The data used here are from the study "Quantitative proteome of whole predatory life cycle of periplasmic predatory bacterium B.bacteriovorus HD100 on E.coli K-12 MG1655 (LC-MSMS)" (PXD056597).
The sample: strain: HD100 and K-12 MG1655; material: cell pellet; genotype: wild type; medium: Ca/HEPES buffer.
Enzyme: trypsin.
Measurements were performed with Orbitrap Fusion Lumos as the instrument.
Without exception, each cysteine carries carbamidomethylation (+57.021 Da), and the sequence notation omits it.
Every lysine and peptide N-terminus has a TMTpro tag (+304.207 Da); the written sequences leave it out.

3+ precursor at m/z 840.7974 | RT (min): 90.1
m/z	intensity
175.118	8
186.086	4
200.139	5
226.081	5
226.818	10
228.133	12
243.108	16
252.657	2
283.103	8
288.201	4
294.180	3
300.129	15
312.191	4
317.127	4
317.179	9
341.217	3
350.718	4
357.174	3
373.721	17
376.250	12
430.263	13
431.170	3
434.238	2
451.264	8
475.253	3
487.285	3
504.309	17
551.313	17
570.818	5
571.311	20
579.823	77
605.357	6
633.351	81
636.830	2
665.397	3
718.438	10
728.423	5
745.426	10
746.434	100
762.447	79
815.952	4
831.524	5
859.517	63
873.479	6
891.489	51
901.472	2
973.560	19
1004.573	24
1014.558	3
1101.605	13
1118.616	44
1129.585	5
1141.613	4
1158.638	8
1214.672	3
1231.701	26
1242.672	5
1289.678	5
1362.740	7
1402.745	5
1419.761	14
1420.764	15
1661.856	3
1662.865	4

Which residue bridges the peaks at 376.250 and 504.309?
A difference of 128.059 is observed; it matches glutamine (Q), residue mass 128.059.

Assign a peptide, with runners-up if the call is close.
AQELINQGMLNIEPLTYIR [high, 99%]

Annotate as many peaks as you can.
175.118 is y1 | 186.086 is int QG | 200.139 is int IN-CO | 228.133 is int IN | 243.108 is int NQ | 288.201 is y2 | 294.180 is int PLT-H2O | 300.129 is int NQG | 312.191 is int PLT | 317.127 is int QGM | 341.217 is int LIN | 357.174 is int NIE | 376.250 is b1 | 431.170 is int NQGM | 434.238 is y3-NH3 | 451.264 is y3 | 475.253 is int PLTY | 487.285 is b2-NH3 | 504.309 is b2 | 605.357 is a3 | 633.351 is b3 | 665.397 is y5 | 718.438 is a4 | 728.423 is b4-H2O | 745.426 is y6-NH3 | 746.434 is b4 | 762.447 is y6 | 831.524 is a5 | 859.517 is b5 | 873.479 is y7-H2O | 891.489 is y7 | 973.560 is b6 | 1004.573 is y8 | 1118.616 is y9 | 1141.613 is b8-NH3 | 1158.638 is b8 | 1214.672 is y10-NH3 | 1231.701 is y10 | 1289.678 is b9 | 1362.740 is y11 | 1419.761 is y12 | 1420.764 is y12 isotope | 1661.856 is y14 | 1662.865 is y14 isotope